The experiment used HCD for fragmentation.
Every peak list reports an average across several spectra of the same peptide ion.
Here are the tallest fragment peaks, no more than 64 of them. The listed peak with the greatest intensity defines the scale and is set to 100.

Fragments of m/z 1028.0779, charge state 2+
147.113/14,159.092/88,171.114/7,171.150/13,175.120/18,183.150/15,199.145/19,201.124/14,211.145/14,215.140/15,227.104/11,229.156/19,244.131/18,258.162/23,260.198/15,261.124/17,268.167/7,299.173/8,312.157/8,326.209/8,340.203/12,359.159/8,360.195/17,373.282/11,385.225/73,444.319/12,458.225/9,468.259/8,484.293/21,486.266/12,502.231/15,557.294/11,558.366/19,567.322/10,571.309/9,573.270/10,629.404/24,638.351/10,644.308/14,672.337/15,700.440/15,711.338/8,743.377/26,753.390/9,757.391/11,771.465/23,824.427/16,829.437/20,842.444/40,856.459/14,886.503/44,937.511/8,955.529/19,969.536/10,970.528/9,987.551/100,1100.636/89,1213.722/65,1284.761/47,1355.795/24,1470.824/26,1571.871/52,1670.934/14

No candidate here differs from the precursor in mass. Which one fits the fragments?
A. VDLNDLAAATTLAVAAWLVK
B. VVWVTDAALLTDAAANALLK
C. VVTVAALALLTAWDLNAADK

Answer: B
b and y ions matched to peaks: 1 for A, 21 for B and 2 for C.

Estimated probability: 99%
Peaks accounted for: 147.113 [y1]; 159.092 [imm(W)]; 171.150 [a2]; 199.145 [b2]; 201.124 [int(VT)]; 215.140 [int(LT)]; 260.198 [y2]; 299.173 [int(NAL)]; 359.159 [int(TDAA)]; 373.282 [y3]; 385.225 [b3]; 444.319 [y4]; 484.293 [b4]; 486.266 [int(VWVT)]; 502.231 [int(WVTD)]; 558.366 [y5]; 629.404 [y6]; 700.440 [y7]; 753.390 [b7-H2O]; 824.427 [b8-H2O]; 842.444 [b8]; 886.503 [y9]; 937.511 [b9-H2O]; 955.529 [b9]; 969.536 [y10-H2O]; 970.528 [y10-NH3]; 987.551 [y10]; 1100.636 [y11]; 1213.722 [y12]; 1284.761 [y13]; 1355.795 [y14]; 1470.824 [y15]; 1571.871 [y16]; 1670.934 [y17]